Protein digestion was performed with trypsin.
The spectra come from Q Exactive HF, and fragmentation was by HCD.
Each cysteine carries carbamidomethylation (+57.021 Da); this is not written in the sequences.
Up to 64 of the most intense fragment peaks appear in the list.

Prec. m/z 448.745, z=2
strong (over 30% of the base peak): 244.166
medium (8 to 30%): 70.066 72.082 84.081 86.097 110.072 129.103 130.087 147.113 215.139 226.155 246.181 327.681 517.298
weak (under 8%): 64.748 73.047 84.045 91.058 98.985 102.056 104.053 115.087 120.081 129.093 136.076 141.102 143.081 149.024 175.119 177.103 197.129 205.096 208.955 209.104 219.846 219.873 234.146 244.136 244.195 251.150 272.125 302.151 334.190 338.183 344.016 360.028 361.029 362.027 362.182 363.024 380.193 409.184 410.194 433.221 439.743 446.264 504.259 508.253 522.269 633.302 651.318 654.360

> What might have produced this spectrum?
ELHAAEVK [0.99]

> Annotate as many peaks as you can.
- y1 +K, 147.113
- y2 +V, 246.181
- y4 +AE, 446.264
- y5 +A, 517.298
- y6 +H, 654.360
- y6²⁺, 327.681
- b3 +ELH, 380.193
- b5 +AA, 522.269
- b6 +E, 651.318
- y1-H2O, 129.103
- y1-NH3, 130.087
- b3-H2O, 362.182
- b4-H2O, 433.221
- b5-H2O, 504.259
- b6-H2O, 633.302
- a1, 102.056
- a2, 215.139
- precursor-H2O²⁺, 439.743
- AAE internal, 272.125
- HAAE internal, 409.184
- immonium V, 72.082
- immonium E-H2O, 84.045
- immonium K-NH3, 84.081
- immonium L/I, 86.097
- immonium H, 110.072

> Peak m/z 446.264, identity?
m/z 446.264 is labelled y4, which refers to the last 4 residues (AEVK), charge 1+.

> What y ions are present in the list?
y1, y2, y4, y5 and y6.